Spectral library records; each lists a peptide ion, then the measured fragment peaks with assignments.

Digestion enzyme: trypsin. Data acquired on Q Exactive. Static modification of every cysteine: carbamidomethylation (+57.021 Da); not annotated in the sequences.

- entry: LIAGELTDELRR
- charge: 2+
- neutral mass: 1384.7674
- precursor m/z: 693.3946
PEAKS
129.103 2, 136.076 2, 155.082 4, 175.119 5 <y1>, 183.150 1, 199.181 11 <a2>,
227.176 5 <b2>, 258.108 1 <internal-AGE>, 371.194 1 <internal-IAGE>, 484.278 1 <b5>, 573.349 7 <y4>, 617.310 2,
671.344 2 <y5-NH3>, 683.328 2, 772.397 3 <y6-NH3>, 789.424 2 <y6>, 837.392 3, 880.437 2,
885.484 2 <y7-NH3>, 902.506 6 <y7>, 908.430 6, 979.502 1, 985.494 3, 1003.504 3,
1071.550 2 <y9-NH3>, 1088.573 5 <y9>, 1099.573 3, 1141.595 2 <y10-H2O>, 1142.584 10 <y10-NH3>, 1159.609 15 <y10>,
1211.666 3 <b11>, 1229.678 3, 1272.690 6 <y11>, 1367.767 4, 1385.774 100 <prec>
Posterior probability: 99%

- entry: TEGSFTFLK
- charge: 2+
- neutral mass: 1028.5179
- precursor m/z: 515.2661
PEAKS
72.081 17, 74.061 19 <a1>, 83.061 5, 84.045 16 <E-H2O immonium>, 84.082 25 <K-NH3 immonium>, 86.097 81 <L/I immonium>,
101.071 11, 102.055 11 <E immonium>, 104.054 7, 110.072 9, 120.081 55 <F immonium>, 129.102 31 <y1-H2O>,
130.086 20 <y1-NH3>, 136.076 28, 140.071 14, 147.113 34 <y1>, 168.066 10, 169.097 10,
169.134 40, 175.119 7, 181.097 11, 186.092 6, 197.129 28, 199.108 13,
203.103 44 <a2>, 203.119 6, 207.114 6, 215.139 39, 230.129 34, 231.099 13 <b2>,
231.114 46, 234.145 9, 246.181 7, 247.111 19, 248.140 27, 249.124 6,
258.124 10, 260.197 11 <y2>, 280.167 5, 294.182 11, 296.161 5, 316.166 10,
341.218 7, 347.230 5, 369.178 12, 375.167 9, 401.240 5, 407.266 9 <y3>,
423.225 12, 426.272 7, 444.282 60, 445.209 17, 478.270 5, 508.312 10 <y4>,
522.237 6, 536.215 7, 557.367 13, 591.314 100, 593.297 5, 658.415 21,
755.468 62, 787.434 16, 799.438 29 <y7>, 928.473 5 <y8>
Posterior probability: 99%

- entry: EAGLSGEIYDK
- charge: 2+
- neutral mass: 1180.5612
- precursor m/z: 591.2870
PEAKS
102.055 23 <a1>, 110.071 6, 120.081 9, 129.102 35 <y1-H2O>, 130.086 13 <y1-NH3>, 136.075 100 <Y immonium>,
143.118 30, 145.060 9 <internal-SG>, 147.113 28 <y1>, 155.081 23, 159.076 5 <internal-GE-CO>, 169.134 4,
173.092 37 <a2>, 173.128 5 <internal-LS-CO>, 175.118 23, 183.076 44 <b2-H2O>, 187.071 5 <internal-GE>, 201.087 9 <b2>,
201.123 11 <internal-LS>, 212.102 21, 215.139 4, 217.082 9, 221.091 9, 240.097 9 <b3-H2O>,
240.133 6 <internal-GLS-H2O>, 245.076 6, 249.159 68, 257.123 10, 258.108 18 <b3>, 258.142 10 <internal-GLS>,
262.139 33 <y2>, 274.102 42 <internal-SGE>, 277.154 27, 300.155 10 <internal-GEI>, 315.177 11, 320.160 7,
325.186 15, 333.187 5, 334.176 38, 353.181 6 <b4-H2O>, 359.191 5, 367.197 6,
369.175 5, 377.213 30, 387.185 18 <internal-LSGE>, 405.251 6, 425.202 53 <y3>, 482.227 4,
487.251 5, 538.286 21 <y4>, 583.269 5, 593.283 6, 650.309 61, 699.374 11,
724.342 16, 725.355 6, 749.377 77, 811.381 73 <y7>, 848.444 7, 888.448 8,
905.466 77, 981.481 13 <y9>, 982.501 5, 1068.522 21
Posterior probability: 99%